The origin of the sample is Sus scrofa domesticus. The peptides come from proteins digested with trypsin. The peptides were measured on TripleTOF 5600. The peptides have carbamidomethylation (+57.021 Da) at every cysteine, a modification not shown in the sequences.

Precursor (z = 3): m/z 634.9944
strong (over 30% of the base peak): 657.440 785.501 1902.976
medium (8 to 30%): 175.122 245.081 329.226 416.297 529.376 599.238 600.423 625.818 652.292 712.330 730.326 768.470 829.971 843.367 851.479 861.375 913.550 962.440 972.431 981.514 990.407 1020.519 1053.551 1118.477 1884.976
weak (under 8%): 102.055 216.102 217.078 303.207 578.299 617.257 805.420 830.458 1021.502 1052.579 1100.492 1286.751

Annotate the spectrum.
y3 +LKR = 416.30, y4 +L = 529.38, y5 +A = 600.42, y6 +G = 657.44, y6^2 = 329.23, y7 +Q = 785.50, y8 +Q = 913.55, b2 +ED = 245.08, b5 +SER = 617.26, b6 +L = 730.33, b7 +M = 861.38, b8 +E = 990.41, b9 +Q = 1118.48, b11^2 +QG = 652.29, y7-NH3 = 768.47, b5-H2O = 599.24, b6-H2O = 712.33, b7-H2O = 843.37, a1 = 102.06, a2 = 217.08, prec = 1902.98

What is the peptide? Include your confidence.
EDSERLMEQQGALLKR
Probability: 99%